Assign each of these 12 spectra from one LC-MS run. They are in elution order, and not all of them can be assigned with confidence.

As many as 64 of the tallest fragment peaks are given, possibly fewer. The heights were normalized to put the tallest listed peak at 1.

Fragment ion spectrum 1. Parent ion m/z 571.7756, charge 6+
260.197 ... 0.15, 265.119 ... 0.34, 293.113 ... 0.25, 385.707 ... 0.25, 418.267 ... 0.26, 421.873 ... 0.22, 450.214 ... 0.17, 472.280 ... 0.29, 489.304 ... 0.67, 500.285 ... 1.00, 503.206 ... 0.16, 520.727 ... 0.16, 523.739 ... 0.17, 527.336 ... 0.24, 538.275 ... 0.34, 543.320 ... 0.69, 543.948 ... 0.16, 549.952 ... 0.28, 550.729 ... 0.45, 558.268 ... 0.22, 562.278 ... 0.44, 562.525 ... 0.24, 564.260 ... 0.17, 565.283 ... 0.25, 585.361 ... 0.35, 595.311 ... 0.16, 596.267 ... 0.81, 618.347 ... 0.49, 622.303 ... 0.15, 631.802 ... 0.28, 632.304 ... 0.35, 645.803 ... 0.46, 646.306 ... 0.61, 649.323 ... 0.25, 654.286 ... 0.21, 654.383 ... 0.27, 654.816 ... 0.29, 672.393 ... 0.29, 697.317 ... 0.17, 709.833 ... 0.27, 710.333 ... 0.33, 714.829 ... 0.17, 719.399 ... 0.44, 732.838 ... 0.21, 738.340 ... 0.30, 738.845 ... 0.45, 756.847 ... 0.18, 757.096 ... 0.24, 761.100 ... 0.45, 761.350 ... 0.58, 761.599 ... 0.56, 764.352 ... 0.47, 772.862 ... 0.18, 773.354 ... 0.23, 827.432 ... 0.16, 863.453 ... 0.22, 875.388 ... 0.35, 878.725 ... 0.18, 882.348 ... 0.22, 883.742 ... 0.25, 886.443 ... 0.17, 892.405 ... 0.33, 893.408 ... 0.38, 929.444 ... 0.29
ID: GITINAAHVEYSTAARHYAHTDC(cam)PGHADYVK (possible)
Fragment matches: y9++ at 523.739, y5 at 595.311, y8 at 886.443

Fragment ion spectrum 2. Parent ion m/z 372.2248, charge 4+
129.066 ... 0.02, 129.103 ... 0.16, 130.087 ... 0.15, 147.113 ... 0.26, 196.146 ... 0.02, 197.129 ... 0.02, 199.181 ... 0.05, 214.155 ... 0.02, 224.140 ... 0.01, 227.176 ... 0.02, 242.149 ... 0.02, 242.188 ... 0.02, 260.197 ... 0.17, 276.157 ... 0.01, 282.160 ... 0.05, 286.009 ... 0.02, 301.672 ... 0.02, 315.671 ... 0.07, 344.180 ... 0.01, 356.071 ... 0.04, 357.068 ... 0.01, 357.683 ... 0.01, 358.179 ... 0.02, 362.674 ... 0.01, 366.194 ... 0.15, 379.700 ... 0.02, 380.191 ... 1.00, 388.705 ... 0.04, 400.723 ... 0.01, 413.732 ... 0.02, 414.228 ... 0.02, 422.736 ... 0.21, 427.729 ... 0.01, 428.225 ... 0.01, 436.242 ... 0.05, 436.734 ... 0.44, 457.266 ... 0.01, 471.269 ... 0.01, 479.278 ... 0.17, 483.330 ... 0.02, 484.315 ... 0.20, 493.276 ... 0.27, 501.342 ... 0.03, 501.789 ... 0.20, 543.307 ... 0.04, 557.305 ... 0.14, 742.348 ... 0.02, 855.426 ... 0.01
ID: TSRREEILQILK (confident)
Fragment matches: y1-H2O at 129.103, y1-NH3 at 130.087, y1 at 147.113, internal IL-CO at 199.181, internal LQ-CO at 214.155, internal IL at 227.176, internal LQ at 242.149, y2-H2O at 242.188, y2 at 260.197, b5++ at 315.671, b6++ at 380.191, b7-H2O++ at 427.729, b7-NH3++ at 428.225, b7++ at 436.734, y4-H2O at 483.330, y4-NH3 at 484.315, b8++ at 493.276, y4 at 501.342, b9++ at 557.305, b6-NH3 at 742.348, b7-NH3 at 855.426

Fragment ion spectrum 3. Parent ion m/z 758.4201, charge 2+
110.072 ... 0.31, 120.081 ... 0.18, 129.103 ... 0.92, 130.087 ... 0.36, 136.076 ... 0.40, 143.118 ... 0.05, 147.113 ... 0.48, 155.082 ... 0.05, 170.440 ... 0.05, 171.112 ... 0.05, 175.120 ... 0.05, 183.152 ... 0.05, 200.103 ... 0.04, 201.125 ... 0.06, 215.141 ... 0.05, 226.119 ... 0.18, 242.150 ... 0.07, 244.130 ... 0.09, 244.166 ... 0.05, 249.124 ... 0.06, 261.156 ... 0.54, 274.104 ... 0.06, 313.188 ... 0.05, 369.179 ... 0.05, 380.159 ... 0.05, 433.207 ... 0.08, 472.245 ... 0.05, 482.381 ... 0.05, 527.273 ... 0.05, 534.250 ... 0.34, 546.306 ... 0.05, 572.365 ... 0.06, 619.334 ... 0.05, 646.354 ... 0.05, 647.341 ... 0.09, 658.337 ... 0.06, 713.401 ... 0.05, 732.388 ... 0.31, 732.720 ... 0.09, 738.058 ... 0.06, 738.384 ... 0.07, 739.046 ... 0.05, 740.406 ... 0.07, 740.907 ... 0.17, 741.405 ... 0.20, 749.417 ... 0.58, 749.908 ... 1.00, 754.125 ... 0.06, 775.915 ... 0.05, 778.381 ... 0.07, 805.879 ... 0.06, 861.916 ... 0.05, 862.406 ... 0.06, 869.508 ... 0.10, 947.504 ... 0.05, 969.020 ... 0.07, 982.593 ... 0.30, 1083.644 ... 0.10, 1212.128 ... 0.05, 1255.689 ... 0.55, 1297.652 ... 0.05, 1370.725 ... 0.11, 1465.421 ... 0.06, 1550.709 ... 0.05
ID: QAGIRVIMITGDNK (confident)
Fragment matches: y1-H2O at 129.103, y1-NH3 at 130.087, y1 at 147.113, b2 at 200.103, internal IT at 215.141, internal AGI at 242.150, y2-NH3 at 244.130, y2 at 261.156, internal TGD at 274.104, y4 at 433.207, y5 at 534.250, y6 at 647.341, prec-H2O++ at 749.417, prec-NH3++ at 749.908, y7 at 778.381, b8 at 869.508, b9 at 982.593, b10 at 1083.644, b12 at 1255.689

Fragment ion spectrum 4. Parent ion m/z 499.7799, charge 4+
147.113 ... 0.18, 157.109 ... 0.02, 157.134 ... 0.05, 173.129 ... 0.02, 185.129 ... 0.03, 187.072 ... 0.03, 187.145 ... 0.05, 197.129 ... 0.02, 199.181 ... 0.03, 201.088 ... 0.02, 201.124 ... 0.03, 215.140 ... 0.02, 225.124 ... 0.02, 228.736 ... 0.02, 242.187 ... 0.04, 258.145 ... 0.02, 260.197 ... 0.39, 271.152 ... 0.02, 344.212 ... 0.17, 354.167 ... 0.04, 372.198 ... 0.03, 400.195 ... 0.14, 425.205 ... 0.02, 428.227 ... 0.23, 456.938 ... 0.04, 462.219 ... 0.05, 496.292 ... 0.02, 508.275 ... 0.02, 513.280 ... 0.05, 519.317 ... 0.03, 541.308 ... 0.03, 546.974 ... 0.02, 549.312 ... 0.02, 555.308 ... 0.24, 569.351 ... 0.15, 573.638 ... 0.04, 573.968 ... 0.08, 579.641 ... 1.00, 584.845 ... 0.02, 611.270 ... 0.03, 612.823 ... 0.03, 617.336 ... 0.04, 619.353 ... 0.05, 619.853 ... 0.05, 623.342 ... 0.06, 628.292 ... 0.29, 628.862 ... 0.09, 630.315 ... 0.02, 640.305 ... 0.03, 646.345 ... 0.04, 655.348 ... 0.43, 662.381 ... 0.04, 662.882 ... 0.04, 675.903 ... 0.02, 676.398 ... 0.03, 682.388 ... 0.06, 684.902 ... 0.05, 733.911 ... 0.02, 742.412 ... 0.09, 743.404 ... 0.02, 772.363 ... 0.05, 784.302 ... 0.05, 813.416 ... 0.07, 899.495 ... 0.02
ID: RGGELDISLRPDGRVDIK (confident)
Fragment matches: y1 at 147.113, internal IS-CO at 173.129, internal GE at 187.072, internal IS at 201.124, y2-H2O at 242.187, y2 at 260.197, b3 at 271.152, y6++ at 344.212, a4 at 372.198, b4 at 400.195, internal DGRV at 428.227, y12+++ at 456.938, b14+++ at 508.275, b5 at 513.280, b10++ at 549.312, b16+++ at 579.641, y10++ at 584.845, b17+++ at 617.336, y11-H2O++ at 619.353, y11-NH3++ at 619.853, internal PDGRVD at 640.305, b12-H2O++ at 646.345, b12++ at 655.348, y12-H2O++ at 675.903, y12++ at 684.902, y13++ at 742.412, y8 at 899.495

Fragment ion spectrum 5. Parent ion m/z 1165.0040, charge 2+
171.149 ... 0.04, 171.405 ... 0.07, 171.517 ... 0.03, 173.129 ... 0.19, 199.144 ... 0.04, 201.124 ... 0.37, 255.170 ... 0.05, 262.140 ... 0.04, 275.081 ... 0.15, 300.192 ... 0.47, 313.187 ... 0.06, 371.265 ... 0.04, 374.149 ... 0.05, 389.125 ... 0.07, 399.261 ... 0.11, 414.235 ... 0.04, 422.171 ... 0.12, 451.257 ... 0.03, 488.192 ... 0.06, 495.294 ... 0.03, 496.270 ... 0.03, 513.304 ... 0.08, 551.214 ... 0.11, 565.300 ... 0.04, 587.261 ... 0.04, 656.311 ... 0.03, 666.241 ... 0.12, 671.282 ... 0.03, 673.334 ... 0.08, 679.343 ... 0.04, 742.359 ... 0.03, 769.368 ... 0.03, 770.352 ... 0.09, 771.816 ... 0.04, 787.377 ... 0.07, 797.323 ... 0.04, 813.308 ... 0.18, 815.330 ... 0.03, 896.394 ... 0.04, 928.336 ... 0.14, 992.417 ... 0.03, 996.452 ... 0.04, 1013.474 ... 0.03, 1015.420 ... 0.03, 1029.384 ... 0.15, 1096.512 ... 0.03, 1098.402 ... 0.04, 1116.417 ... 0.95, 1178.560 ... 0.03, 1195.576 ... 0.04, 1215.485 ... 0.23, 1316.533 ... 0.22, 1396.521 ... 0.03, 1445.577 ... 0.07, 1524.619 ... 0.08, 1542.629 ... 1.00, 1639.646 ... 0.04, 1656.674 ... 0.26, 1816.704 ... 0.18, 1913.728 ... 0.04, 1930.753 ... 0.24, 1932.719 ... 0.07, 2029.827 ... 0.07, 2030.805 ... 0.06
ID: TVVVNC(cam)NPETVSTDFDEC(cam)DK (confident)
Fragment matches: internal VV-CO at 171.149, a2 at 173.129, internal VV at 199.144, b2 at 201.124, y2 at 262.140, internal NC(cam) at 275.081, b3 at 300.192, internal VVN at 313.187, a4 at 371.265, internal VNC(cam) at 374.149, internal NC(cam)N at 389.125, b4 at 399.261, y3 at 422.171, internal VNC(cam)N at 488.192, b5-H2O at 495.294, b5 at 513.304, y4 at 551.214, b6-NH3 at 656.311, y5 at 666.241, b6 at 673.334, b7-H2O at 769.368, b7-NH3 at 770.352, y13++ at 771.816, b7 at 787.377, y6 at 813.308, y7 at 928.336, b9-NH3 at 996.452, b9 at 1013.474, y8 at 1029.384, b10-H2O at 1096.512, y9-H2O at 1098.402, y9 at 1116.417, b11-H2O at 1195.576, y10 at 1215.485, y11 at 1316.533, y12 at 1445.577, y13-H2O at 1524.619, y13 at 1542.629, y14-NH3 at 1639.646, y14 at 1656.674, y15 at 1816.704, y16-NH3 at 1913.728, y16 at 1930.753, y17 at 2029.827

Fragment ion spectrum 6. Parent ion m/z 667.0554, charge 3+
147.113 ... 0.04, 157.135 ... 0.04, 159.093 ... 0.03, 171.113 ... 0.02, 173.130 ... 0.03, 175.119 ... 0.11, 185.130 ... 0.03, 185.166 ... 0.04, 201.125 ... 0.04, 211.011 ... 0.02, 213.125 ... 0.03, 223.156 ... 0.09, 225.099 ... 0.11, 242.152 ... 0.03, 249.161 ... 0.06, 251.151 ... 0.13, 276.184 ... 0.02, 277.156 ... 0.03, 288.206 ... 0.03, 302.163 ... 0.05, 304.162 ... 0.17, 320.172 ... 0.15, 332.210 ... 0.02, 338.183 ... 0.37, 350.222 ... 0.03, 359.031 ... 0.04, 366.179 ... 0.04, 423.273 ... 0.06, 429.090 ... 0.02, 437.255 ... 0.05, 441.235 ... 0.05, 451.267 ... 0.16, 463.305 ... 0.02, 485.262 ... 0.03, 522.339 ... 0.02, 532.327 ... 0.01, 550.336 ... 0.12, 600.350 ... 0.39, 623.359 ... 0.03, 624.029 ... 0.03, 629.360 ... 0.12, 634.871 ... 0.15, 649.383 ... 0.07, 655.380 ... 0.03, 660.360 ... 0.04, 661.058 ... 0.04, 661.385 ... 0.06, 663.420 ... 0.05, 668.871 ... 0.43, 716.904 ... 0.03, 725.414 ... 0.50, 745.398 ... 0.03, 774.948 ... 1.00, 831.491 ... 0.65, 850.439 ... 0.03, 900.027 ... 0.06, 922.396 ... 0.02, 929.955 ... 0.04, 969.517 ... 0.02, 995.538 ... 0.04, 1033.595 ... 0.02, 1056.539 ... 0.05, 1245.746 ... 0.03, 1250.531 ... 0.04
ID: ISHLVLPVQPVRNIEER (probable)
Fragment matches: a2 at 173.130, y1 at 175.119, b2 at 201.125, internal HL-CO at 223.156, internal SH at 225.099, internal HL at 251.151, y2 at 304.162, b3-H2O at 320.172, b6++ at 332.210, b3 at 338.183, internal HLV at 350.222, a4 at 423.273, internal SHLV at 437.255, b4 at 451.267, internal HLVL at 463.305, a5 at 522.339, b5-H2O at 532.327, b5 at 550.336, y15+++ at 600.350, y16+++ at 629.360, y11-NH3++ at 660.360, prec-NH3+++ at 661.385, b6 at 663.420, y11++ at 668.871, y12-NH3++ at 716.904, y12++ at 725.414, y13++ at 774.948, y14++ at 831.491, y15++ at 900.027, y8-NH3 at 995.538

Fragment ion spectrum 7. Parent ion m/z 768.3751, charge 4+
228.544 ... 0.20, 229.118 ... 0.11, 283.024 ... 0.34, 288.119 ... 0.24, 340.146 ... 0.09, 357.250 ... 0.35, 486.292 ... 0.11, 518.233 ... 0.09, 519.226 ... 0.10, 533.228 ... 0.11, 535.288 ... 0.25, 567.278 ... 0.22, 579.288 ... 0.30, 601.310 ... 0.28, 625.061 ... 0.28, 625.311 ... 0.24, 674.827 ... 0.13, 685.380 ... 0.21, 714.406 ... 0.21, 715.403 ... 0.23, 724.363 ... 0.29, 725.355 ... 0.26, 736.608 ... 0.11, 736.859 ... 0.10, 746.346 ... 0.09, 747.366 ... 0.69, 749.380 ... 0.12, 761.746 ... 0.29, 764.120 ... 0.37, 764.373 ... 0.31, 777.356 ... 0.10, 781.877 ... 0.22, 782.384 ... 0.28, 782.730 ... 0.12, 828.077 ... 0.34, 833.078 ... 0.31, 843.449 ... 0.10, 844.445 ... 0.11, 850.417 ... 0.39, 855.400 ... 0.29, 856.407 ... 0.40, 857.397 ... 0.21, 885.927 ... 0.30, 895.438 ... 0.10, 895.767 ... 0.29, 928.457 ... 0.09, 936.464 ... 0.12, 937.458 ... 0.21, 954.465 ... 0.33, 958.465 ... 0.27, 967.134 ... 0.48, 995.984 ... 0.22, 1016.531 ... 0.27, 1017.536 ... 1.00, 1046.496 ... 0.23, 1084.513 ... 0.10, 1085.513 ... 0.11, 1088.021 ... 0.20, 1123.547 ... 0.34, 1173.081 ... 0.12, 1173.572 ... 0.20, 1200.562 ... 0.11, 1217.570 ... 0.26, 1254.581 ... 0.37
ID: ATDVMAHVAGFTVAHDVSARDWQMRNGK (probable)
Fragment matches: b3 at 288.119, internal MAH at 340.146, b5 at 518.233, y14+++ at 567.278, y11++ at 674.827, y12++ at 724.363, y26++++ at 725.355, y20+++ at 749.380, prec-NH3++++ at 764.120, prec-NH3++++ M+1 at 764.373, y13++ at 781.877, y21+++ at 782.384, y22+++ at 828.077, y14++ at 850.417, y15++ at 885.927, y24+++ at 895.438, y24+++ M+1 at 895.767, y25+++ at 928.457, y19++ at 1088.021, y20++ at 1123.547, y21++ at 1173.081, y9-NH3 at 1173.572

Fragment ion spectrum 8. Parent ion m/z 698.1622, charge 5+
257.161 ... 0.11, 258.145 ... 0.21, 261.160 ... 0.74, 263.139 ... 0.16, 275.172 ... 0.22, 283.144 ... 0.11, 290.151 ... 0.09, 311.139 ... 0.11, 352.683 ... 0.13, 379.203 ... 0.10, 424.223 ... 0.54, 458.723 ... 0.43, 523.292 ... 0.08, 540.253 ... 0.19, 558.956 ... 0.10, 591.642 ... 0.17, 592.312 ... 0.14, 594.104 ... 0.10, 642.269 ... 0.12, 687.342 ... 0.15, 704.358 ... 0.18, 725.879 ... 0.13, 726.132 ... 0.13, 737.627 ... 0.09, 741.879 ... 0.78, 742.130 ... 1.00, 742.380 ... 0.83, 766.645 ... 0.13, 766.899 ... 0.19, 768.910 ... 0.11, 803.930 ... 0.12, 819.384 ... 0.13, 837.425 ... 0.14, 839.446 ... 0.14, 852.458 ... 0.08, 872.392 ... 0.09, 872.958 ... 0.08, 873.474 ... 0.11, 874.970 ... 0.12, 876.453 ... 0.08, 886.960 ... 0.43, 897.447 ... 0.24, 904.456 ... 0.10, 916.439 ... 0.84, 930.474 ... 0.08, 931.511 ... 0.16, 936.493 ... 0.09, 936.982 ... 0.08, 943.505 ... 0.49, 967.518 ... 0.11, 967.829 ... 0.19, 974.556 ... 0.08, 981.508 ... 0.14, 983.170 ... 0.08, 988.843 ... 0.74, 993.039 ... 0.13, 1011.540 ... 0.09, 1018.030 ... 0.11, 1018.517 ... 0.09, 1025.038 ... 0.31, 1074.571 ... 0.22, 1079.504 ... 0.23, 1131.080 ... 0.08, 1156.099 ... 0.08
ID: LFYVPQRPYM(ox)TLGTLRDQVIYPDGKEDQK (probable)
Fragment matches: y2-H2O at 257.161, y2-NH3 at 258.145, b2 at 261.160, y2 at 275.172, y6++ at 352.683, b3 at 424.223, y8++ at 458.723, b4 at 523.292, y9++ at 540.253, y6 at 704.358, y7 at 819.384, y8 at 916.439, y17++ at 981.508, y25+++ at 988.843, y9 at 1079.504

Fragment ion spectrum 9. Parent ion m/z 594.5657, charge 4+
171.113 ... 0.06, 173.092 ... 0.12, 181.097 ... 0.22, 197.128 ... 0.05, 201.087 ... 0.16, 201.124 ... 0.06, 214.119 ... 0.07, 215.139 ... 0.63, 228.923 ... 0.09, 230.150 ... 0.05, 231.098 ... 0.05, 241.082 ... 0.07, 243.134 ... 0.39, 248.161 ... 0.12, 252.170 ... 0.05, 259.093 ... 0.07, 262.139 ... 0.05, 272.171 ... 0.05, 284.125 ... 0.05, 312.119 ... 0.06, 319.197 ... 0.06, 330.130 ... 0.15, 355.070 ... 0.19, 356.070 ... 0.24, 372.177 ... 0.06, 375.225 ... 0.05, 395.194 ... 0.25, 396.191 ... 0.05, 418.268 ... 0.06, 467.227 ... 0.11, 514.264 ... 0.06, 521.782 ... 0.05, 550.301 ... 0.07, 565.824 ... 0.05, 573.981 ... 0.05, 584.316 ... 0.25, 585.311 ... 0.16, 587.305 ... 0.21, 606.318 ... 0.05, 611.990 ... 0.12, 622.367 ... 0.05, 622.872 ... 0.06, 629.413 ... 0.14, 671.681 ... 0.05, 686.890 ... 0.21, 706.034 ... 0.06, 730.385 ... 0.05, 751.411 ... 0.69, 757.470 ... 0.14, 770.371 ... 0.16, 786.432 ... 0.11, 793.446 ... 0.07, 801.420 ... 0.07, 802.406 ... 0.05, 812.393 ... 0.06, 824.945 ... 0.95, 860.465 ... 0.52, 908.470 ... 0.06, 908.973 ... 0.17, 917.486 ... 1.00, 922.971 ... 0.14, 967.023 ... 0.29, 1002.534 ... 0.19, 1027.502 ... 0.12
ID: IEEAVNAFEELVRKYPQSPR (confident)
Fragment matches: internal AV at 171.113, internal EA-CO at 173.092, internal EA at 201.087, internal VN at 214.119, a2 at 215.139, internal EE-CO at 231.098, internal EE-H2O at 241.082, b2 at 243.134, internal EE at 259.093, y2 at 272.171, internal EEA-H2O at 312.119, internal EEA at 330.130, b3 at 372.177, y13+++ at 550.301, y9++ at 565.824, y14+++ at 573.981, y5 at 584.316, y15+++ at 611.990, y10++ at 622.367, y10++ M+1 at 622.872, y11++ at 686.890, y12++ at 751.411, y13++ at 824.945, y14++ at 860.465, y15-H2O++ at 908.470, y15-NH3++ at 908.973, y15++ at 917.486, y16++ at 967.023, y17++ at 1002.534

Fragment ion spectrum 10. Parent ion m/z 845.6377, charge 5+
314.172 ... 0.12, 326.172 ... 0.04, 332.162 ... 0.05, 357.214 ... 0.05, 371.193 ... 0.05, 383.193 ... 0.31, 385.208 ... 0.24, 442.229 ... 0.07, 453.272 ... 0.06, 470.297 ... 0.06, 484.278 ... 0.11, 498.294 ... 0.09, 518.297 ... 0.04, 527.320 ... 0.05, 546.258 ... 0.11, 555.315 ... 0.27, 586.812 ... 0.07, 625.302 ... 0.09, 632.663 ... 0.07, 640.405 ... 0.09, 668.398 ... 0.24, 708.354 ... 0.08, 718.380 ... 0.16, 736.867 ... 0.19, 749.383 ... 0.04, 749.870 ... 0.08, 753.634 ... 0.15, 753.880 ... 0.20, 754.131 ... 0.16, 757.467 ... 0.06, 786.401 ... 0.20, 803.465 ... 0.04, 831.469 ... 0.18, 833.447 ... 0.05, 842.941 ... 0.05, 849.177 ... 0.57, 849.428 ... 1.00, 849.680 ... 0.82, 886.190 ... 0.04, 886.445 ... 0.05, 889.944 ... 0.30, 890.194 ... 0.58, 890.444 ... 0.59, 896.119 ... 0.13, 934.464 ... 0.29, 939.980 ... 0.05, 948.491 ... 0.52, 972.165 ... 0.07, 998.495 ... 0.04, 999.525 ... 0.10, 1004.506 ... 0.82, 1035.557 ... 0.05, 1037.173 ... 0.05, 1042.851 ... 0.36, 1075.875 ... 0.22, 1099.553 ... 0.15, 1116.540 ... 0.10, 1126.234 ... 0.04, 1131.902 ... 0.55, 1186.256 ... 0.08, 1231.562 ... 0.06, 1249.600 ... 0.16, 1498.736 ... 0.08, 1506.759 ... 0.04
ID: AIAELGIYPAVDPLDSTSRIMDPNIVGNEHYDVARGVQK (confident)
Fragment matches: internal IAE at 314.172, internal DPL at 326.172, internal YPA at 332.162, y3-NH3 at 357.214, internal AELG at 371.193, internal PAVD at 383.193, b4 at 385.208, a5 at 470.297, b5 at 498.294, a6 at 527.320, b6 at 555.315, y10++ at 586.812, y17+++ at 632.663, a7 at 640.405, b7 at 668.398, y12++ at 708.354, y13++ at 736.867, y7 at 757.467, y14++ at 786.401, a8 at 803.465, b8 at 831.469, y15++ at 842.941, y24+++ at 896.119, y25+++ at 934.464, y17-NH3++ at 939.980, y17++ at 948.491, y26+++ at 972.165, y27+++ at 1004.506, y9 at 1035.557, y28+++ at 1042.851, y29+++ at 1075.875, y30+++ at 1099.553, y31+++ at 1131.902, y32+++ at 1186.256

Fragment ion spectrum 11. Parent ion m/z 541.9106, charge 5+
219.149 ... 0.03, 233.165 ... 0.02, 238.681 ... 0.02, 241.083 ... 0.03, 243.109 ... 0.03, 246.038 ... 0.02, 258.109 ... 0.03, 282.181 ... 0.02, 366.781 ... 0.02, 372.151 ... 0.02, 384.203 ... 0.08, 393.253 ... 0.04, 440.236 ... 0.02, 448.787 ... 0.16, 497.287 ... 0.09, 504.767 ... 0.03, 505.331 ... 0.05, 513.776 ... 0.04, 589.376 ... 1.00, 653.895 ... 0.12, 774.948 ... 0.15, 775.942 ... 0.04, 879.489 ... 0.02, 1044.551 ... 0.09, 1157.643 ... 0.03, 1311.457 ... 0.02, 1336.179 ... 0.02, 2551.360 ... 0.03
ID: VFHLPTTTFIGGQEPALPLREIIR (probable)
Fragment matches: a2 at 219.149, internal GGQ at 243.109, internal QE at 258.109, internal PAL at 282.181, internal GGQE at 372.151, b3 at 384.203, y10+++ at 393.253, b8-H2O++ at 440.236, y7++ at 448.787, b4 at 497.287, y8++ at 505.331, b9-H2O++ at 513.776, y10++ at 589.376, y11++ at 653.895, y14++ at 774.948, b9 at 1044.551, b10 at 1157.643

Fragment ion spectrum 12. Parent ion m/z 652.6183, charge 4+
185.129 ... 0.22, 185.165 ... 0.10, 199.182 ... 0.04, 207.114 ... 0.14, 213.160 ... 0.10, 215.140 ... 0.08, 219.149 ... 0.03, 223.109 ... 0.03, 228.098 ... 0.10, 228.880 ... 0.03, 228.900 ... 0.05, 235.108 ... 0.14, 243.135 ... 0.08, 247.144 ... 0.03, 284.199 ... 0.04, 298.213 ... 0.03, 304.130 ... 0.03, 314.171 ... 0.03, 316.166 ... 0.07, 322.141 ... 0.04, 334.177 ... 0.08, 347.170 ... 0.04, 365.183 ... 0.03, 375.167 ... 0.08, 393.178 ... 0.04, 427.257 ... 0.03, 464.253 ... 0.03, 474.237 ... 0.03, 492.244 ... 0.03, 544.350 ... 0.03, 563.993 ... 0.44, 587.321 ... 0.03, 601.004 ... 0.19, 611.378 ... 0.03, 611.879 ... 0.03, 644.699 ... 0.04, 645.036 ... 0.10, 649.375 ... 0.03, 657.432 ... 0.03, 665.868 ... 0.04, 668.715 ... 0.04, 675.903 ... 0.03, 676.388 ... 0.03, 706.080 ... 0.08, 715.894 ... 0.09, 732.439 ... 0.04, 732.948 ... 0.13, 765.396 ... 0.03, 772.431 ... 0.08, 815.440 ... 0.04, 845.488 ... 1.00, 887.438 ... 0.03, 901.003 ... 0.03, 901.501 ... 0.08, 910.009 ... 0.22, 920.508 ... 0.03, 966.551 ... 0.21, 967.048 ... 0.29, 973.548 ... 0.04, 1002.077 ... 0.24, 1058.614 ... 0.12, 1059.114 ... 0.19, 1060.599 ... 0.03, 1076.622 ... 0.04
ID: ASSFVLALEPELESRLAHLGVQIK (confident)
Fragment matches: internal LA at 185.129, internal VL-CO at 185.165, internal SF-CO at 207.114, internal VL at 213.160, internal LE-CO at 215.140, internal FV-CO at 219.149, b3-H2O at 228.098, internal SF at 235.108, internal LE at 243.135, internal FV at 247.144, internal VLA at 284.199, internal LAL at 298.213, internal SSF-H2O at 304.130, internal ALE at 314.171, internal SFV-H2O at 316.166, internal SSF at 322.141, internal SFV at 334.177, a4 at 365.183, b4-H2O at 375.167, b4 at 393.178, internal LALE at 427.257, a5 at 464.253, b5-H2O at 474.237, b5 at 492.244, y5 at 544.350, y15+++ at 563.993, b6-H2O at 587.321, y11++ at 611.378, y11++ M+1 at 611.879, y17+++ at 644.699, y6 at 657.432, y12++ at 675.903, y19+++ at 706.080, y13++ at 732.439, b15++ at 815.440, y15++ at 845.488, y16-H2O++ at 901.003, y16-NH3++ at 901.501, y16++ at 910.009, y17++ at 966.551, y17++ M+1 at 967.048, y18++ at 1002.077, y19++ at 1058.614, y19++ M+1 at 1059.114

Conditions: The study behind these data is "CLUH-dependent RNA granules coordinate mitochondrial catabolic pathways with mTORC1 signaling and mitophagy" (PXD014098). Sample from Mus musculus. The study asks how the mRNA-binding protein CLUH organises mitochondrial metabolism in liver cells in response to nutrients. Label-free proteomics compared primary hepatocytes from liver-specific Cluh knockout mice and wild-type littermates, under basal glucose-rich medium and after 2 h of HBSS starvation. Recorded for this sample: material: primary hepatocytes; genotype: liver-specific Cluh knockout. The enzyme used for digestion was trypsin. The fragmentation method was HCD, and the measurements were made on Q Exactive.